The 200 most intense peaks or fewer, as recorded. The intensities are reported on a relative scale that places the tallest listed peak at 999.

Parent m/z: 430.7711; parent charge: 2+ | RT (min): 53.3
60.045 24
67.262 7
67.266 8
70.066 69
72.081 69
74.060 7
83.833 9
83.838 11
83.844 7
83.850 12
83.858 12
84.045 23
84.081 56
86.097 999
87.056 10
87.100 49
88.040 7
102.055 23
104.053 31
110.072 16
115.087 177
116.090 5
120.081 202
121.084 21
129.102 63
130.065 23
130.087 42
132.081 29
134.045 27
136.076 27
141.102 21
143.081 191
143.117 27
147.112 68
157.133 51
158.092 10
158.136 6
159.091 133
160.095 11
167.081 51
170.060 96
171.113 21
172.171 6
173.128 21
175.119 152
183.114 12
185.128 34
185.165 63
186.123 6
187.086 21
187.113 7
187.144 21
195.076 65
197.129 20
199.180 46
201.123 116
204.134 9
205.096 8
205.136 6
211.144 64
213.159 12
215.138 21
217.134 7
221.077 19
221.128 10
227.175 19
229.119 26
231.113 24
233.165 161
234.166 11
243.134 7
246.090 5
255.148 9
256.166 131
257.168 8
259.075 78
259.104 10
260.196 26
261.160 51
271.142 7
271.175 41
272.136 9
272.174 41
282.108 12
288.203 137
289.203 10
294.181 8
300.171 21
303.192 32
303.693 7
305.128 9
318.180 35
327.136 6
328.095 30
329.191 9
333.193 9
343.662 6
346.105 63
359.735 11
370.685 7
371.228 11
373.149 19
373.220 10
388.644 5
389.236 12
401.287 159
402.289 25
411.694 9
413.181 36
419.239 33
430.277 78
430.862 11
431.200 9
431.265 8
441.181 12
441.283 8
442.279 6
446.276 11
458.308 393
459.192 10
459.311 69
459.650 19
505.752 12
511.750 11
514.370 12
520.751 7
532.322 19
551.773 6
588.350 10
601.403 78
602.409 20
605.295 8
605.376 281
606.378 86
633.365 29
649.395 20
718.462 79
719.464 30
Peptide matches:
* AALFGILR 99%
Modifications: none
Elemental formula: C41H69N11O9
Error: -0.4 ppm
Share of listed intensity explained: 61%
Bonds covered: 6 of 7
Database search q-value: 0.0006
Observed mass: 859.528 Da
Interpreted peaks: immonium L/I 86.097 | immonium L/I M+1 87.100 | a2 115.087 | a2 M+1 116.090 | immonium F 120.081 | immonium F M+1 121.084 | b2 143.081 | GI-CO internal 143.117 | AL-CO internal 157.133 | y1-NH3 158.092 | AL-CO internal M+1 158.136 | GI internal 171.113 | y1 175.119 | AL internal 185.128 | IL-CO internal 199.180 | FG internal 205.096 | IL internal 227.175 | LF-CO internal 233.165 | LF-CO internal M+1 234.166 | b3 256.166 | b3 M+1 257.168 | LF internal 261.160 | y2-NH3 271.175 | y2 288.203 | y2 M+1 289.203 | y5²⁺ 303.192 | y5²⁺ M+1 303.693 | LFG internal 318.180 | y6²⁺ 359.735 | y3 401.287 | y3 M+1 402.289 | LFGI internal 431.265 | y4-NH3 441.283 | y4 458.308 | y4 M+1 459.311 | y5-NH3 588.350 | y5 605.376 | y5 M+1 606.378 | y6 718.462 | y6 M+1 719.464

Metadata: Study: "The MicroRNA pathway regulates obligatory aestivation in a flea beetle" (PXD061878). The sample is from Psylliodes chrysocephalus. Digest: trypsin. Instrument = Q Exactive; fragmentation = HCD.